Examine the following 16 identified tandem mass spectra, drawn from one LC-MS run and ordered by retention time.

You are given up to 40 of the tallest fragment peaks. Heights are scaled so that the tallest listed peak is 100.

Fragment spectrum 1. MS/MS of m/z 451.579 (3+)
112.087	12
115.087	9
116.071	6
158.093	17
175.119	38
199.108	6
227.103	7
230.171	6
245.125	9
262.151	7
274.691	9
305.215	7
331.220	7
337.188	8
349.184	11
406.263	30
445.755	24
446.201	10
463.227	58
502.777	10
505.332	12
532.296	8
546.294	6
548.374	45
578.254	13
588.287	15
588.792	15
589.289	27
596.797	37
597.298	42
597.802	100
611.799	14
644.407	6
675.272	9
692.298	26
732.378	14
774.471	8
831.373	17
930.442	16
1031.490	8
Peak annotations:
mz,ion
175.119,y1 +R
262.151,y2 +S
349.184,y3 +S
463.227,y4 +N
578.254,y5 +D
692.298,y6 +N
406.263,b1 +(tmtpro)-T
505.332,b2 +V
331.220,b3²⁺ +R
445.755,b5²⁺ +ND
502.777,b6²⁺ +N
546.294,b7²⁺ +S
158.093,y1-NH3
245.125,y2-NH3
446.201,y4-NH3
675.272,y6-NH3
831.373,y7-NH3
930.442,y8-NH3
644.407,b3-NH3
112.087,imm(R-NH3)
305.215,tag ion
Candidate peptides:
1. (tmtpro)-TVRNDNSSR (confidence 99%)

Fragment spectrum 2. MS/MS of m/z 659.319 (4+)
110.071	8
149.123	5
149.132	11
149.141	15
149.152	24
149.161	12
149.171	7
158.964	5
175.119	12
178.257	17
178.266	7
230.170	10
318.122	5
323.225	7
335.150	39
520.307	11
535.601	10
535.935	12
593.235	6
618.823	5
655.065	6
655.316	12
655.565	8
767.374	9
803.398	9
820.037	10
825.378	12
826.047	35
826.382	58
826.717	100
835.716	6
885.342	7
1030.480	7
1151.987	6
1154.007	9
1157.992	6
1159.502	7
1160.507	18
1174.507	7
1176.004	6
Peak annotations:
mz,ion
175.119,y1 +R
335.150,y2 +C(cam)
593.235,y4 +EE
885.342,y6 +YE
535.601,y9³⁺ +K(tmtpro)MR
520.307,b2 +(tmtpro)-TN
1030.480,b6
767.374,b13³⁺
318.122,y2-NH3
655.065,prec-NH3⁴⁺
110.071,imm(H)
535.935,y9³⁺+i
655.316,prec-NH3⁴⁺+i
655.565,prec-NH3⁴⁺+2i
Candidate peptides:
1. (tmtpro)-TNHEEDK(tmtpro)MRYEEEC(cam)R (confidence 90%)
Organism: Mus musculus

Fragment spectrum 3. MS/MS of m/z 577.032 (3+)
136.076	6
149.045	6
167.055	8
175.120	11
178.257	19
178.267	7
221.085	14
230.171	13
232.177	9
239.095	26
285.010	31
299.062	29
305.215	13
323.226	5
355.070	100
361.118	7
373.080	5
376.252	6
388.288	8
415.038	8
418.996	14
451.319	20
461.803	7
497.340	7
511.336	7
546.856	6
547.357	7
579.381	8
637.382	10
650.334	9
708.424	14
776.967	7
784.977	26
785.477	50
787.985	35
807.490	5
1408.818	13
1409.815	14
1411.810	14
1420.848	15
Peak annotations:
mz,ion
451.319,y1 +K(tmtpro)
637.382,y3 +GE
708.424,y4 +A
807.490,y5 +V
376.252,b1 +(tmtpro)-A
461.803,b3²⁺ +K(tmtpro)N
511.336,b4²⁺ +V
546.856,b5²⁺ +A
305.215,tag ion
547.357,b5²⁺+i
Candidate peptides:
1. (tmtpro)-AK(tmtpro)NVAGEK(tmtpro) (confidence 90%)
Organism: Mus musculus

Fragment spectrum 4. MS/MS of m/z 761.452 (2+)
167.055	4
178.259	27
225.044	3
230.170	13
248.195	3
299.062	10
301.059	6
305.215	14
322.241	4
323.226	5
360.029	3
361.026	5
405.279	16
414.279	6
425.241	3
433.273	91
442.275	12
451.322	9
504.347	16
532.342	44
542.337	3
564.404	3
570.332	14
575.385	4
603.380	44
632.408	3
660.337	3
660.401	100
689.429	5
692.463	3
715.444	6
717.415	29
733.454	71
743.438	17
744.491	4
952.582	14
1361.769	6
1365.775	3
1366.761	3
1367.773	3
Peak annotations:
mz,ion
451.322,y1 +K(tmtpro)
564.404,y2 +L
692.463,y3 +Q
952.582,y5 +PY
442.275,b1 +(tmtpro)-H
570.332,b2 +Q
414.279,a1
542.337,a2
305.215,tag ion
Candidate peptides:
1. (tmtpro)-HQPYQLK(tmtpro) (confidence 90%)
Organism: Mus musculus

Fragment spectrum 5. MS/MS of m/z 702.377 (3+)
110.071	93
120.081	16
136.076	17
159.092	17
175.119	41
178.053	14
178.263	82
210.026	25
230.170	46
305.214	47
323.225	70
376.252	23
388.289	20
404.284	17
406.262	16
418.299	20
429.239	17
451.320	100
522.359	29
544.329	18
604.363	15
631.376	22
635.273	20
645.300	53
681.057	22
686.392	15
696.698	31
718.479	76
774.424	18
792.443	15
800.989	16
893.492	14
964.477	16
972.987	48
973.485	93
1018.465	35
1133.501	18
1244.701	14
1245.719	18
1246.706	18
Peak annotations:
mz,ion
175.119,y1 +R
635.273,y4 +HC(cam)Y
1018.465,y7 +FHV
1133.501,y8 +D
645.300,y9²⁺ +R
418.299,b1 +(tmtpro)-I
544.329,b7²⁺
686.392,b9²⁺ +FH
696.698,prec-NH3³⁺
110.071,imm(H)
120.081,imm(F)
136.076,imm(Y)
305.214,tag ion
Candidate peptides:
1. (tmtpro)-IVALDRDFHVHC(cam)YR (confidence 99%)
Organism: Mus musculus

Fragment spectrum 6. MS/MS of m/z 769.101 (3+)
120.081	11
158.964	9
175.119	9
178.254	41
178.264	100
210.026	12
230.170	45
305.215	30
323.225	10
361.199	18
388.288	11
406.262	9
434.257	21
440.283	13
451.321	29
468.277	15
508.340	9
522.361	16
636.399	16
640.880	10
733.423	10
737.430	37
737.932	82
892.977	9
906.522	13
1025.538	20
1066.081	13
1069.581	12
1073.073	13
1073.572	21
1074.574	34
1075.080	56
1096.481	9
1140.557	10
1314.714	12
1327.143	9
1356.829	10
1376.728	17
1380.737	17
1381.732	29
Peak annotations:
mz,ion
451.321,y1 +K(tmtpro)
522.361,y2 +A
636.399,y3 +N
1025.538,y7
1140.557,y8 +D
434.257,b1 +(tmtpro)-E
733.423,b3 +WL
640.880,b5²⁺ +K(tmtpro)D
406.262,a1
305.215,tag ion
Candidate peptides:
1. (tmtpro)-EWLK(tmtpro)DTC(cam)GANAK(tmtpro) (confidence 99%)
Organism: Mus musculus

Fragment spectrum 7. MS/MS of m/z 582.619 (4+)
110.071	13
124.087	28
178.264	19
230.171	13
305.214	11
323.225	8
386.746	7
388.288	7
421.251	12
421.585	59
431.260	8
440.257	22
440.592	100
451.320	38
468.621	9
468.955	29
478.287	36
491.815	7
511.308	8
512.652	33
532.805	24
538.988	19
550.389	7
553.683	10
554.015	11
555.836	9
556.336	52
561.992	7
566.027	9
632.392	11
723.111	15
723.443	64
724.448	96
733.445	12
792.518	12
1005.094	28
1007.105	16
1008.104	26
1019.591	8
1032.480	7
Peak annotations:
mz,ion
451.320,y1 +K(tmtpro)
550.389,y2 +V
792.518,y4 +EL
566.027,y9³⁺
632.392,b3 +(tmtpro)-VID
512.652,b8³⁺
305.214,tag ion
Candidate peptides:
1. (tmtpro)-VIDRLSK(tmtpro)DELVK(tmtpro) (confidence 90%)
Organism: Mus musculus

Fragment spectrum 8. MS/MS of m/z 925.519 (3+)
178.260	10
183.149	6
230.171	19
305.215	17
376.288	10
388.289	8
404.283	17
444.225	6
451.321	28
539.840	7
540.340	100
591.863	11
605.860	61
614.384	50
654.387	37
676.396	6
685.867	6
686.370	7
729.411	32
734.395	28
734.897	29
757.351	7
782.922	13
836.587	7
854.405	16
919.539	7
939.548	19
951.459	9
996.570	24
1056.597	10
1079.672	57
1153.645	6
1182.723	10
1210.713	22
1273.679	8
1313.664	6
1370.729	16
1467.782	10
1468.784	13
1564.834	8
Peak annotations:
mz,ion
451.321,y1 +K(tmtpro)
614.384,y2 +Y
729.411,y3 +D
939.548,y5 +PI
996.570,y6 +G
1273.679,y9 +GGY
1370.729,y10 +P
685.867,y10²⁺
1467.782,y11 +P
734.395,y11²⁺
1564.834,y12 +P
782.922,y12²⁺
404.283,b1 +(tmtpro)-V
836.587,b2 +K(tmtpro)
1079.672,b4 +QD
540.340,b4²⁺
1210.713,b5 +M
605.860,b5²⁺
654.387,b6²⁺ +P
376.288,a1
1182.723,a5
676.396,int K(tmtpro)QD
305.215,tag ion
686.370,y10²⁺+i
734.897,y11²⁺+i
1468.784,y11+i
Candidate peptides:
1. (tmtpro)-VK(tmtpro)QDMPPPGGYGPIDYK(tmtpro) (confidence 99%)
Organism: Mus musculus

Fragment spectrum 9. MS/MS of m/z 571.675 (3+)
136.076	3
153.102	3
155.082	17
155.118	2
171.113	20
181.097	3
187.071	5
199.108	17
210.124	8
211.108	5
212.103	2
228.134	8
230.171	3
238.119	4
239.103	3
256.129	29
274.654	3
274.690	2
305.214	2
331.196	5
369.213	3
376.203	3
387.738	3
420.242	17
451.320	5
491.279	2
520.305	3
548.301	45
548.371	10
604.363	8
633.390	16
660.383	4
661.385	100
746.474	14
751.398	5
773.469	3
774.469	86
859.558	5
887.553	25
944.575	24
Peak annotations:
mz,ion
451.320,y1 +K(tmtpro)
548.371,y2 +P
274.690,y2²⁺
420.242,b1 +(tmtpro)-D
491.279,b2 +A
604.363,b3 +L
751.398,b4 +M(ox)
305.214,tag ion
Candidate peptides:
1. (tmtpro)-DALM(ox)ISLTPK(tmtpro) (confidence 90%)

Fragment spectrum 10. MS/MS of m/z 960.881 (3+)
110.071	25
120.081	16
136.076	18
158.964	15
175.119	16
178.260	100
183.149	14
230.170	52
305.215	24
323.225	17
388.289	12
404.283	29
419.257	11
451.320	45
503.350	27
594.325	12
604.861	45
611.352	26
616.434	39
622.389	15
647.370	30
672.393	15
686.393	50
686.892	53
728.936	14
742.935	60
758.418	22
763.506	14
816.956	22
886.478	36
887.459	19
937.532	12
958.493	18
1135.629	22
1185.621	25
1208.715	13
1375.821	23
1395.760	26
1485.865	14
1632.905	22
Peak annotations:
mz,ion
175.119,y1 +R
1375.821,y10
1632.905,y12 +PC(cam)
816.956,y12²⁺
404.283,b1 +(tmtpro)-V
503.350,b2 +V
616.434,b3 +I
763.506,b4 +F
1135.629,b7 +QED
120.081,imm(F)
305.215,tag ion
Candidate peptides:
1. (tmtpro)-VVIFQEDIPC(cam)PASLSVVK(tmtpro)DR (confidence 90%)
Organism: Mus musculus

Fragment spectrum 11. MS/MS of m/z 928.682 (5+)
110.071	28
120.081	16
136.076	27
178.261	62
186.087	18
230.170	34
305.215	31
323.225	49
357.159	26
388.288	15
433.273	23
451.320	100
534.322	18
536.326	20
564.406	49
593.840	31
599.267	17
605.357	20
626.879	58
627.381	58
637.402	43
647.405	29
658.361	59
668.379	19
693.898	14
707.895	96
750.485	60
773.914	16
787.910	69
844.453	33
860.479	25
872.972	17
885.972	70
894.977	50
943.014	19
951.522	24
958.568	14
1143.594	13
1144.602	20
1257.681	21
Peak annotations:
mz,ion
451.320,y1 +K(tmtpro)
637.402,y2 +W
750.485,y3 +L
536.326,b4²⁺
593.840,b5²⁺ +D
658.361,b6²⁺ +E
707.895,b7²⁺ +V
787.910,b8²⁺ +C(cam)
844.453,b9²⁺ +L
894.977,b10²⁺ +T
951.522,b11²⁺ +L
885.972,b10-H2O²⁺
943.014,b11-NH3²⁺
186.087,int AN
605.357,int GK(tmtpro)D
120.081,imm(F)
136.076,imm(Y)
305.215,tag ion
Candidate peptides:
1. (tmtpro)-YNGK(tmtpro)DEVC(cam)LTLYGDGAANQGQIFEAYNM(ox)AALWK(tmtpro) (confidence 90%)
Organism: Mus musculus

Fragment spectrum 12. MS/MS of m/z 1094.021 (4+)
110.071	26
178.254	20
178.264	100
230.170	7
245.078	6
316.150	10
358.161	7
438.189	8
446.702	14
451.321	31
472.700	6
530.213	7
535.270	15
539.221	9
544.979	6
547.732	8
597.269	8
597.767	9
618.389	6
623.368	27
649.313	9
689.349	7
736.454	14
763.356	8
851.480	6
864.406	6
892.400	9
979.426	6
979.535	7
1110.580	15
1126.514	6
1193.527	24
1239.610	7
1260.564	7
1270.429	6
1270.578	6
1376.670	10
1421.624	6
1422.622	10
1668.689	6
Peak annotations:
mz,ion
451.321,y1 +K(tmtpro)
623.368,y3 +GD
736.454,y4 +L
851.480,y5 +D
979.535,y6 +Q
1110.580,y7 +M
1239.610,y8 +E
1376.670,y9 +H
535.270,b2 +(tmtpro)-DD
649.313,b3 +N
763.356,b4 +N
892.400,b5 +E
979.426,b6 +S
1193.527,b8 +DV
1421.624,b10 +VE
1260.564,b20-H2O²⁺
864.406,a5
245.078,int DE
316.150,int VES
358.161,int LDE
110.071,imm(H)
1422.622,b10+i
Candidate peptides:
1. (tmtpro)-DDNNESDVVESLDEIYHTGTFAQIHEMQDLGDK(tmtpro) (confidence 90%)
Organism: Mus musculus

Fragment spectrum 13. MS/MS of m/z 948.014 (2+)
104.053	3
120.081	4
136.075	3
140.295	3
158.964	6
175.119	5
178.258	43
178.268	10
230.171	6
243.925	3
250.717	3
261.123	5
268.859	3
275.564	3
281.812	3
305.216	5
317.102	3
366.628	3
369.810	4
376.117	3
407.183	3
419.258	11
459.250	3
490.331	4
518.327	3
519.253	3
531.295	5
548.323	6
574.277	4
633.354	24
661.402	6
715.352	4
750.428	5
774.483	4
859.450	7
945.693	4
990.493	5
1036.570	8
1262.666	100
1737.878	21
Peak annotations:
mz,ion
175.119,y1 +R
548.323,y4 +PYL
661.402,y5 +L
774.483,y6 +L
1036.570,y8 +MM
1262.666,y10 +PE
419.258,b1 +(tmtpro)-N
518.327,b2 +V
633.354,b3 +D
859.450,b5 +PE
990.493,b6 +M
531.295,y4-NH3
490.331,a2
261.123,int PY
715.352,int PEMMLL
104.053,imm(M)
136.075,imm(Y)
305.216,tag ion
Candidate peptides:
1. (tmtpro)-NVDPEMMLLPYLR (confidence 99%)
Organism: Mus musculus

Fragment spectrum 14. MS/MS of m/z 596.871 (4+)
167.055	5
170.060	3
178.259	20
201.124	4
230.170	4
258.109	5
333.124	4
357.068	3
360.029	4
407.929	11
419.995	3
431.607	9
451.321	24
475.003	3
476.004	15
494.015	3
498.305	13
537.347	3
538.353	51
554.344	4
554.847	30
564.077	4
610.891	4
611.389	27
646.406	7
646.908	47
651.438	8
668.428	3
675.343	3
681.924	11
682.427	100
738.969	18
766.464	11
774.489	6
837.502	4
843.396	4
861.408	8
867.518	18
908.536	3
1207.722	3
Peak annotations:
mz,ion
451.321,y1 +K(tmtpro)
538.353,y2 +S
651.438,y3 +L
766.464,y4 +D
837.502,y5 +A
908.536,y6 +A
498.305,b3²⁺ +(tmtpro)-EK(tmtpro)E
554.847,b4²⁺ +I
611.389,b5²⁺ +L
646.908,b6²⁺ +A
682.427,b7²⁺ +A
738.969,b8²⁺ +I
774.489,b9²⁺ +A
867.518,b11²⁺ +AD
201.124,int LS
258.109,int AAD
Candidate peptides:
1. (tmtpro)-EK(tmtpro)EILAAIAADLSK(tmtpro) (confidence 99%)

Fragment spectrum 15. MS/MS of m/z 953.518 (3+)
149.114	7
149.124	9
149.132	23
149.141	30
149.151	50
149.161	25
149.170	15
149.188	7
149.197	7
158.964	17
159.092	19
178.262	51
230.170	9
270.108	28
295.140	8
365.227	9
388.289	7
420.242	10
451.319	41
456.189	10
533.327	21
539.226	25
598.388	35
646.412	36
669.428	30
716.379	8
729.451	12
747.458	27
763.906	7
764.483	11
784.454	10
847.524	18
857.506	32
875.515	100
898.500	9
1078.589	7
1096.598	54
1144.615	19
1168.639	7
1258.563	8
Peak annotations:
mz,ion
451.319,y1 +K(tmtpro)
598.388,y2 +F
669.428,y3 +A
784.454,y4 +D
898.500,y5 +N
1096.598,y7 +PT
420.242,b1 +(tmtpro)-D
533.327,b2 +L
646.412,b3 +L
747.458,b4 +T
875.515,b5 +Q
1144.615,b8 +PGD
1078.589,y7-H2O
729.451,b4-H2O
857.506,b5-H2O
847.524,a5
270.108,int PGD
456.189,int PGDW
159.092,imm(W)
Candidate peptides:
1. (tmtpro)-DLLTQPGDWTLFAPTNDAFK(tmtpro) (confidence 99%)
Organism: Mus musculus

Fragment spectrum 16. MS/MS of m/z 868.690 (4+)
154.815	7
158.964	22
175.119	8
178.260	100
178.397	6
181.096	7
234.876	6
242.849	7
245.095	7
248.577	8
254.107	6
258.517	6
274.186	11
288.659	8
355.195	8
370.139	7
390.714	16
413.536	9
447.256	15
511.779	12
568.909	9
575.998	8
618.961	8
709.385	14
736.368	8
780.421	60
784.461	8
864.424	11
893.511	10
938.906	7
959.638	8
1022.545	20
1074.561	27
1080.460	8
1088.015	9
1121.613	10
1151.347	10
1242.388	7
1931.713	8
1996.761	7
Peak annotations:
mz,ion
175.119,y1 +R
274.186,y2 +V
736.368,y6
864.424,y7 +Q
1074.561,y9 +PI
709.385,b4
780.421,b5 +A
893.511,b6 +L
1022.545,b7 +E
1121.613,b8 +V
Candidate peptides:
1. (tmtpro)-AFADALEVIPM(ox)ALSENSGM(ox)NPIQTMTEVR (confidence 90%)
Organism: Mus musculus

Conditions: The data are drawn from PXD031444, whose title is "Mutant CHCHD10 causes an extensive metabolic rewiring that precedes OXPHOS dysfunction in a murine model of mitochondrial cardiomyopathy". The sample is from Mus musculus. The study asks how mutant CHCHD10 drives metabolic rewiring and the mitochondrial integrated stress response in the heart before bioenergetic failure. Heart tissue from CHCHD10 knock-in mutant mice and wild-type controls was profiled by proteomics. Experimental condition: material: heart. The digesting enzyme was trypsin. Precursors were fragmented using HCD; instrument: Orbitrap Fusion Lumos.